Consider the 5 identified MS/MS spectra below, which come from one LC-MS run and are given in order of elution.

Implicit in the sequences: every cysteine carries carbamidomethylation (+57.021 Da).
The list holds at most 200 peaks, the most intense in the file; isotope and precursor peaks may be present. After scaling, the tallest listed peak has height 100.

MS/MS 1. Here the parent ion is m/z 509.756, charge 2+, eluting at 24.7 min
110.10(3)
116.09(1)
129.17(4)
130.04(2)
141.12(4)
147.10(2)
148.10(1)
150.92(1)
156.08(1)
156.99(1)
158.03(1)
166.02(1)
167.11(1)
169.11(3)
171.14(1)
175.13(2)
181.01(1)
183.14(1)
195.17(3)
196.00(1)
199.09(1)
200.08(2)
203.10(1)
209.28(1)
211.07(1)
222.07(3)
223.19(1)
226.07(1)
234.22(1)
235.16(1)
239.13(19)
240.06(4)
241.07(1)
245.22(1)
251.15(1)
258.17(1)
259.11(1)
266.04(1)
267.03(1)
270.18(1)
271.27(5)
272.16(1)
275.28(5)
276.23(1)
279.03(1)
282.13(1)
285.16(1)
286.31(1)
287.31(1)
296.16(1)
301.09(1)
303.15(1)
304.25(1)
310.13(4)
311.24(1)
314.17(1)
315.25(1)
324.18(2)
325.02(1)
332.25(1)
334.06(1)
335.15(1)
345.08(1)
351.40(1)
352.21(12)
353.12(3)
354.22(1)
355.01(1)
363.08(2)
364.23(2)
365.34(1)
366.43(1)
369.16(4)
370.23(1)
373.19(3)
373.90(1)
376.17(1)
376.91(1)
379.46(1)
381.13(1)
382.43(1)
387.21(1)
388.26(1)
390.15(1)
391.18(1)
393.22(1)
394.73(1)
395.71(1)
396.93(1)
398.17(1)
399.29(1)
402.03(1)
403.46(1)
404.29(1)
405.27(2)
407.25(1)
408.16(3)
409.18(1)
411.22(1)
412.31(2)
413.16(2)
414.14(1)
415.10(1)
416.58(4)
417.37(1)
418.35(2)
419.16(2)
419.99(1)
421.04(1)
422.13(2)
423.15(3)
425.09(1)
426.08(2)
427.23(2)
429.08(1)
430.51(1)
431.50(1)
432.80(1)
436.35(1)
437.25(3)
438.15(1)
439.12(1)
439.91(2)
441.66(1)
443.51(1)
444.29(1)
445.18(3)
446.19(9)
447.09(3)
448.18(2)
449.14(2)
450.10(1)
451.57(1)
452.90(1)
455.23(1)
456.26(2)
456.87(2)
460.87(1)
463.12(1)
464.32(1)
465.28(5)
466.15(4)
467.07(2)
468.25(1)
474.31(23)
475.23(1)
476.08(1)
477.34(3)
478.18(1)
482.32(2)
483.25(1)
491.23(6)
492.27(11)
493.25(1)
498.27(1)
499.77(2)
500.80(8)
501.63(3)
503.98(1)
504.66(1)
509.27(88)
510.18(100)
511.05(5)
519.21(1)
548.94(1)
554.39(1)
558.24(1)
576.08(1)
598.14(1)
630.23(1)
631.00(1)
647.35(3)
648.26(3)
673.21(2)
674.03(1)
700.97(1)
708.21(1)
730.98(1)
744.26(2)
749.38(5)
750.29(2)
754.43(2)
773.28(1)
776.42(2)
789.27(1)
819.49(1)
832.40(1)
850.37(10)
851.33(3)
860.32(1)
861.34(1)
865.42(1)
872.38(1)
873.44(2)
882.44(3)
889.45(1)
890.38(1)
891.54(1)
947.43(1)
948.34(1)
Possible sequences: {"APTTEEDKK": 0.99}
Residues the ladder does not order: E5-D7
Fragment ions: y8^2 (474.31); y7 (850.37); parent-18^2 (500.80); y6 (749.38); y2 (275.28); a2 (141.12); y1-18 (129.17); y7 13C (851.33); b2 (169.11); y3-17 (373.19); y5 (648.26); y1 (147.10); b7 (744.26); y6 13C (750.29); b3 (270.18); b8 (872.38)

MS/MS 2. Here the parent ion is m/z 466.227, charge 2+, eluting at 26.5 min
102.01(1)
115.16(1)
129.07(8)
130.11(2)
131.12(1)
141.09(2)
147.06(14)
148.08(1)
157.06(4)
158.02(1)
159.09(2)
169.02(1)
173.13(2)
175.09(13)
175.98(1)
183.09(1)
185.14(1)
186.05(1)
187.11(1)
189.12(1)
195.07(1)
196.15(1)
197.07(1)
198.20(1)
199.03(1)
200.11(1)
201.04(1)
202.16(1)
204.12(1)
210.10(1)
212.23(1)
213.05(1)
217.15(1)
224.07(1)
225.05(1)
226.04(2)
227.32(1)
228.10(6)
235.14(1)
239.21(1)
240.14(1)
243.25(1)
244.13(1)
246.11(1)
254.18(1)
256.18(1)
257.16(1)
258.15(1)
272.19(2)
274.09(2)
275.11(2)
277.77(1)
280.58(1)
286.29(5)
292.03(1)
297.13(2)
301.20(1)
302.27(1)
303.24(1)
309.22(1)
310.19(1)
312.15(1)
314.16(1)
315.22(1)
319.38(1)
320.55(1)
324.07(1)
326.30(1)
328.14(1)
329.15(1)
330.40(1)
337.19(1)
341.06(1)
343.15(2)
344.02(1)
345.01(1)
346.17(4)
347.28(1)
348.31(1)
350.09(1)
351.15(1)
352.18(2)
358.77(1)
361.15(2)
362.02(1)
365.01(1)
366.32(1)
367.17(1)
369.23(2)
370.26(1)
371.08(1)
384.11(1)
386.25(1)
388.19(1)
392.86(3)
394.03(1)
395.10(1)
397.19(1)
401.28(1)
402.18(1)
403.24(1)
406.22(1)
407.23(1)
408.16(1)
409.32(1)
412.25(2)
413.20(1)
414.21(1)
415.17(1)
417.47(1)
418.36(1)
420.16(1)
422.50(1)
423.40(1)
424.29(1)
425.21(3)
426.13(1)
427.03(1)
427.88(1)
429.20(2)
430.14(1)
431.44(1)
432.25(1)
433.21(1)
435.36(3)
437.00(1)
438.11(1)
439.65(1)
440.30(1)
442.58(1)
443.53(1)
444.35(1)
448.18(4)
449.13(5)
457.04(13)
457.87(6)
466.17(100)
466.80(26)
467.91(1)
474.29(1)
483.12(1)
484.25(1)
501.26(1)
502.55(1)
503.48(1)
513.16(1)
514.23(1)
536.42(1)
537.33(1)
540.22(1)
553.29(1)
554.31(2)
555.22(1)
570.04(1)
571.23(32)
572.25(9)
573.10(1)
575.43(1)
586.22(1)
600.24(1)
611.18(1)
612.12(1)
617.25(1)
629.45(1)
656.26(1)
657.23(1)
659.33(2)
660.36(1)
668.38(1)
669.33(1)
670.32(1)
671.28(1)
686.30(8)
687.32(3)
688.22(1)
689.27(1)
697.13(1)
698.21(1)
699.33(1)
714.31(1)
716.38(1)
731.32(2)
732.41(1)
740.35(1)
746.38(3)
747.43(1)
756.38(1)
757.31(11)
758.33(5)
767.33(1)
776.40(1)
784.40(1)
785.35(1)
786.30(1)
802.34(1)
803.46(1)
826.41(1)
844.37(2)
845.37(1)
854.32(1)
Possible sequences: {"SSADPQAQK": 0.99}
Residues the ladder does not order: A7-Q8
Fragment ions: y5 (571.23); y1 or a2 (147.06); b2 (175.09); parent-18^2 (457.04); y7 (757.31); y5 13C (572.25); y6 (686.30); y1-18 (129.07); b3-18 (228.10); y7 13C (758.33); y5^2 (286.29); b2-18 (157.06); y3 (346.17); y6 13C (687.32); b4 (361.15); y8 (844.37); b3 (246.11); b8 (785.35); y4 (474.29); y2-18 (257.16); b4 13C (362.02); y8 13C (845.37); b8 13C (786.30)

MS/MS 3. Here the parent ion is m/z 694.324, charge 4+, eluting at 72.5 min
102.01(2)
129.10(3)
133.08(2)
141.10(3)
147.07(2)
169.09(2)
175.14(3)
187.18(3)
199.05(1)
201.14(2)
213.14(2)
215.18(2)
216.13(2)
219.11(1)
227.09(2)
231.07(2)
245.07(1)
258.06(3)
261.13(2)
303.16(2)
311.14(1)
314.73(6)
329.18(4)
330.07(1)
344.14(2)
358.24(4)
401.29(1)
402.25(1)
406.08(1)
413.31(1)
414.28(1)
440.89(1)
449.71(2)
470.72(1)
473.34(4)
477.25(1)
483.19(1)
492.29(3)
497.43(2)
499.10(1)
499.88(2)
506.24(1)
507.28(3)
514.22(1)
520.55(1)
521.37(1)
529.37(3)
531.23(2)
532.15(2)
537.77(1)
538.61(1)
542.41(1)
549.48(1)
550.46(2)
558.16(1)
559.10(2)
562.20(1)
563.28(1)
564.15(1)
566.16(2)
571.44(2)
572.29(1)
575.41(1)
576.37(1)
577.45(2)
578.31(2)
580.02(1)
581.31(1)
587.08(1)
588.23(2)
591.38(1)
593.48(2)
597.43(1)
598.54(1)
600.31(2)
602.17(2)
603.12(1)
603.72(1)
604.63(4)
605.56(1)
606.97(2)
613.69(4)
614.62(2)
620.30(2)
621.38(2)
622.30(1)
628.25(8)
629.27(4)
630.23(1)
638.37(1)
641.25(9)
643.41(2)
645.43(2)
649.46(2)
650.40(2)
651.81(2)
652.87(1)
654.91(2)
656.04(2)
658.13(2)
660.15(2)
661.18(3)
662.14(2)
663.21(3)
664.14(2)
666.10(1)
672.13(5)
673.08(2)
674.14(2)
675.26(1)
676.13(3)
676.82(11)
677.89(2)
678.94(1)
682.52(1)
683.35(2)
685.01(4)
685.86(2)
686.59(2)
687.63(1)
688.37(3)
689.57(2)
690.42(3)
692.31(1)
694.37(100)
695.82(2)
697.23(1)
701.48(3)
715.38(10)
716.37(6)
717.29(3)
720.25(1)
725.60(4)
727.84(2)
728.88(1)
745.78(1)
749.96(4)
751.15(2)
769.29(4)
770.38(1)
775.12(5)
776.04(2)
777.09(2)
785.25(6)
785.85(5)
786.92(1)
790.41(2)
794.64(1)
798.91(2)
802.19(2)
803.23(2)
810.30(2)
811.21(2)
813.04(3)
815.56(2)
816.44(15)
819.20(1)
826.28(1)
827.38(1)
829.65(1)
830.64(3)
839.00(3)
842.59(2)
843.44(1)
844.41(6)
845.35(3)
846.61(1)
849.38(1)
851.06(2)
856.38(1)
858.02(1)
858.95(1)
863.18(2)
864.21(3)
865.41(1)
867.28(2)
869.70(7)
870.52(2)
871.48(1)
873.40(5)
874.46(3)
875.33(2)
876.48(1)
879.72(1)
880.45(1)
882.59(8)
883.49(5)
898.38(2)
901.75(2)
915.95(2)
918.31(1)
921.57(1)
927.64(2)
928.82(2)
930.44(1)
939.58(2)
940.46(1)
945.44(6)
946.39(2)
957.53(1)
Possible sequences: {"APCPDRNSLSQVEDMETESPEVKR": 0.99}
Residues the ladder does not order: A1-P2, P4-R6, N7-S8, V12-D14, M15-E16
Fragment ions: y6 (715.38); y5 (628.25); y15^2 (882.59); y22^3 (869.70); y5^2 (314.73); y7 (844.41); b14^2 (785.25); y6 13C (716.37); y8 (945.44); y13^2 (775.12); b3 (329.18); y5 13C (629.27); y7 13C (845.35); y14^2 (839.00); y1 (175.14); a2 (141.10); y8 13C (946.39); b8 (898.38); b2 (169.09); y2 (303.16); y4 (531.23); y3 (402.25); b6 (697.23); b9^2 (506.24); y7-18 (826.28)

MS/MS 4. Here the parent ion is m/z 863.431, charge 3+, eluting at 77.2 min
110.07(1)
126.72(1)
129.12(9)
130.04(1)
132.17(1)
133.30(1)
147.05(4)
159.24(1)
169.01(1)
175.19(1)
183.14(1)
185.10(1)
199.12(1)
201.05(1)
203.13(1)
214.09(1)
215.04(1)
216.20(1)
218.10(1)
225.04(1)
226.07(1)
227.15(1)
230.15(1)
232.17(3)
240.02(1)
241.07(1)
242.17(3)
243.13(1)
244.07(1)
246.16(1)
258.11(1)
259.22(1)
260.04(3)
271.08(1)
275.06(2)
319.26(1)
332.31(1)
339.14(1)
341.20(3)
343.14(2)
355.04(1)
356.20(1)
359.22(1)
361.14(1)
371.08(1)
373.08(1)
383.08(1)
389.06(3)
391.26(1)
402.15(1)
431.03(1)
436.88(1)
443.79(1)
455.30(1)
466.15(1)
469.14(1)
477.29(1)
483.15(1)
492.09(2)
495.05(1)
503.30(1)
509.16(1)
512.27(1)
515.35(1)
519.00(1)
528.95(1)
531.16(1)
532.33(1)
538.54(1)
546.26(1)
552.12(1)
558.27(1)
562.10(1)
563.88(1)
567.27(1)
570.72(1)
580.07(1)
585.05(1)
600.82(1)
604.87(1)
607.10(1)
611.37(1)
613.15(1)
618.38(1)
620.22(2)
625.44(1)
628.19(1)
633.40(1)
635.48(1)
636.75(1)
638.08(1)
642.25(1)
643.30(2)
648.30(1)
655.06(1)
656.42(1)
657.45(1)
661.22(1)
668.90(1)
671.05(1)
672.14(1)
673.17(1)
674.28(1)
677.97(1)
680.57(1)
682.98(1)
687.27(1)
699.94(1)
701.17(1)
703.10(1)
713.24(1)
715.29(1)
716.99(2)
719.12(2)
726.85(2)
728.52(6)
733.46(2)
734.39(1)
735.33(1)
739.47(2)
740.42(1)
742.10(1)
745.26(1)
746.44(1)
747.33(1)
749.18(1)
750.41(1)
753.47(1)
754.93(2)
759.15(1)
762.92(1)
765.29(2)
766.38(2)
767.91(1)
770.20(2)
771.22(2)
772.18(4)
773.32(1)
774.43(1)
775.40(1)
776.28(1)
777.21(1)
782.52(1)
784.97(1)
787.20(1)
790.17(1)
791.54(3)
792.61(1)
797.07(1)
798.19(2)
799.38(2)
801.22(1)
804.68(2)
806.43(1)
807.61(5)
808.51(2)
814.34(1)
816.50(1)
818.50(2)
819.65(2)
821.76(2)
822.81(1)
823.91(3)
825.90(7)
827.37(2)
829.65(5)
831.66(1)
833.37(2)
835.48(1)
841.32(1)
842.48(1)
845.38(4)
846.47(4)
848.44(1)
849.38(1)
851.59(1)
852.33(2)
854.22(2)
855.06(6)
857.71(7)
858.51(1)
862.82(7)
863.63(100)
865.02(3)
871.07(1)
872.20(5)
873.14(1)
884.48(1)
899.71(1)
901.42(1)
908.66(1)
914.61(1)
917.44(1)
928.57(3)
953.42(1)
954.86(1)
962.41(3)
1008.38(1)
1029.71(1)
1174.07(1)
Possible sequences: {"LKNCGCLEASPSLEQLREENLK": 0.99}
Residues the ladder does not order: N3-C6, P11-Q15, L16-E18, E19-N20
Fragment ions: y1-18 (129.12); y21^3 (825.90); parent-18^3 (857.71); y12^2 (728.52); y15^2 (872.20); y14^2 (807.61); b7 (846.47); y1 (147.05); y13^2 (772.18); y16^2 (928.57); b2 (242.17); y2 (260.04); y20^2 (1174.07); y4 (503.30); y7 (901.42)

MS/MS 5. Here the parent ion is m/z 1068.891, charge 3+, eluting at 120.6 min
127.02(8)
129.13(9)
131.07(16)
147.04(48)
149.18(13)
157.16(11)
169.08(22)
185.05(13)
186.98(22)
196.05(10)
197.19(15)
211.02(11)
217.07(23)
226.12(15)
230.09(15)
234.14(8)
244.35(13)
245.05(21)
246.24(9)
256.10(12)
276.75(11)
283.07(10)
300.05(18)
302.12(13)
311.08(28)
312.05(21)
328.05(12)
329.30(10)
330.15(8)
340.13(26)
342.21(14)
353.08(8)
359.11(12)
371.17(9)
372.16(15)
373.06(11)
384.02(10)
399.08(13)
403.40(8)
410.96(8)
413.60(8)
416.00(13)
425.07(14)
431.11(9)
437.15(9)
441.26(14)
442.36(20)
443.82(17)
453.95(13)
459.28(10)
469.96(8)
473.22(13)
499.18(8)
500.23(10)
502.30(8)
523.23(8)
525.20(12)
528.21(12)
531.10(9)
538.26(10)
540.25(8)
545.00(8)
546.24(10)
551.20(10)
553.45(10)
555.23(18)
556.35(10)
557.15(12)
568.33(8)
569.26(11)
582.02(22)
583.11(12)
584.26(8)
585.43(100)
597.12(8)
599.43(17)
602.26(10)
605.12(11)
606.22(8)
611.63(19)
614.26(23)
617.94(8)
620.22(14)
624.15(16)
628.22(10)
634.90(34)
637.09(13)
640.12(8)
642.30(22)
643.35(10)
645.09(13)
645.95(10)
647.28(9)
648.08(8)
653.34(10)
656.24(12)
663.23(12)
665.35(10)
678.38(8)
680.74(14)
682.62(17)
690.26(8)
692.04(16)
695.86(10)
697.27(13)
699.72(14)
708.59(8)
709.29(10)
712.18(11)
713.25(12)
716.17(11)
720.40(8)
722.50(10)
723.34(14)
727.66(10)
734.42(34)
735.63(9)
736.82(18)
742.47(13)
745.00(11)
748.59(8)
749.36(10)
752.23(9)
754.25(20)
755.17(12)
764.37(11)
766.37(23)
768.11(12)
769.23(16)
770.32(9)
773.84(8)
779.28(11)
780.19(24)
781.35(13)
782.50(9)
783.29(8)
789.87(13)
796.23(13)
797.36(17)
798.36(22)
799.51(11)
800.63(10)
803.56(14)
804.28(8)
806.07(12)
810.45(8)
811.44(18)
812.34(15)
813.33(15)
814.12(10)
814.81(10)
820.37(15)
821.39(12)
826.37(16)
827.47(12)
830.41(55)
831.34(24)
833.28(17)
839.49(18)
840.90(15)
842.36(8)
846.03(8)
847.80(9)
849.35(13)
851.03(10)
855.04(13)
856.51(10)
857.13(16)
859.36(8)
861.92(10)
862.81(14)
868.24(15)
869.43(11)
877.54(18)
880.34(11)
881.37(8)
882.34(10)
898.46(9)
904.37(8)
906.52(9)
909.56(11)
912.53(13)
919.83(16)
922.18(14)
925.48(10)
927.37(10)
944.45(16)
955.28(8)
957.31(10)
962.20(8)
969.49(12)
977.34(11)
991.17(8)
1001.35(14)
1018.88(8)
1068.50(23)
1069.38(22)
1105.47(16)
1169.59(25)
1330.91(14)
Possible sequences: {"DVSPFPVNPGSIVKDEALAVPAGNPLM(ox)TPQK": 0.90}
Residues the ladder does not order: D1-S3, P6-V7, P9-A19, P21-A22, P25-L26, P29-Q30
Fragment ions: y11^2 (585.43); y7 (830.41); y1 (147.04); y12^2 (634.90); y11 (1169.59); y7 13C (831.34); y8 (944.45); y3 (372.16); y9 (1001.35); y5 (620.22); y4 (473.22); b3 (302.12); b7 (742.47); b4 (399.08); b5 (546.24); b8 (856.51)

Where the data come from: This one is from Mus musculus. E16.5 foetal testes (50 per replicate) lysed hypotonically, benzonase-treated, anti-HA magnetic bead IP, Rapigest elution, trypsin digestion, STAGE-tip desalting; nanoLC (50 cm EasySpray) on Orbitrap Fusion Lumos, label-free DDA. Conditions of this sample: material: foetal testis; time: embryonic day 16.5; genotype: Spocd1 HA-tagged (Spocd1HA/+); treatment: benzonase; extract: anti-HA immunoprecipitation. Enzyme used for proteolysis: trypsin. Setup: Orbitrap Fusion Lumos, HCD. Low-resolution MS/MS; allow 0.5 m/z on fragment masses.